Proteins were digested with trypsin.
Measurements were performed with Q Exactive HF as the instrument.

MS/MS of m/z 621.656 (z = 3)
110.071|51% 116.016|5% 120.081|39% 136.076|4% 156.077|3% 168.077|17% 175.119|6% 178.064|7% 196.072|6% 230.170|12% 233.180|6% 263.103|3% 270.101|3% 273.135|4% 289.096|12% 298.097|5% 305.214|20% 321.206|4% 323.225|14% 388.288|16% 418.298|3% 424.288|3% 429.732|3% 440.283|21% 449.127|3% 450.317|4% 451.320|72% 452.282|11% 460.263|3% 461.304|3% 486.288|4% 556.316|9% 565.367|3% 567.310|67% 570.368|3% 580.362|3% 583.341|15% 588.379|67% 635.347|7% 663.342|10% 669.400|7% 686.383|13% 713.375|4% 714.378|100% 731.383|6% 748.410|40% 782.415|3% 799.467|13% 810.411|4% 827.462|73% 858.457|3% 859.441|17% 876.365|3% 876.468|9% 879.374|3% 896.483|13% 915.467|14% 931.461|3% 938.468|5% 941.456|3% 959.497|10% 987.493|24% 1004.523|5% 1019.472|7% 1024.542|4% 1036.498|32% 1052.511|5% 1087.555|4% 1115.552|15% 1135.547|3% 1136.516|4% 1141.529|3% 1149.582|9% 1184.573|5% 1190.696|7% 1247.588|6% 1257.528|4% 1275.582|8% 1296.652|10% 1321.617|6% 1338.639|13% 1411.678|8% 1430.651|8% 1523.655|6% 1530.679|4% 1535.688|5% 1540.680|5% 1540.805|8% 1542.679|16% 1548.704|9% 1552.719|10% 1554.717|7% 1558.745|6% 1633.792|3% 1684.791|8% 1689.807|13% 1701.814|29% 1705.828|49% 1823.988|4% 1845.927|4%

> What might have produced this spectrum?
(tmtpro)-FDFLC(cam)QC(cam)HK(tmtpro)
Assignment confidence: 0.99

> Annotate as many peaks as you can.
451.320 -> y1, 588.379 -> y2, 748.410 -> y3, 876.468 -> y4, 1036.498 -> y5, 1149.582 -> y6, 1296.652 -> y7, 1411.678 -> y8, 452.282 -> b1, 567.310 -> b2, 714.378 -> b3, 827.462 -> b4, 987.493 -> b5, 1115.552 -> b6, 1275.582 -> b7, 570.368 -> y2-H2O, 731.383 -> y3-NH3, 858.457 -> y4-H2O, 859.441 -> y4-NH3, 1019.472 -> y5-NH3, 424.288 -> a1, 686.383 -> a3, 799.467 -> a4, 959.497 -> a5, 1087.555 -> a6, 1247.588 -> a7, 263.103 -> int(DF), 270.101 -> int(C(cam)H-CO), 289.096 -> int(C(cam)Q), 298.097 -> int(C(cam)H), 449.127 -> int(C(cam)QC(cam)), 110.071 -> Imm-H, 120.081 -> Imm-F, 305.214 -> cleaved tag

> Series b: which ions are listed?
b1, b2, b3, b4, b5, b6 and b7.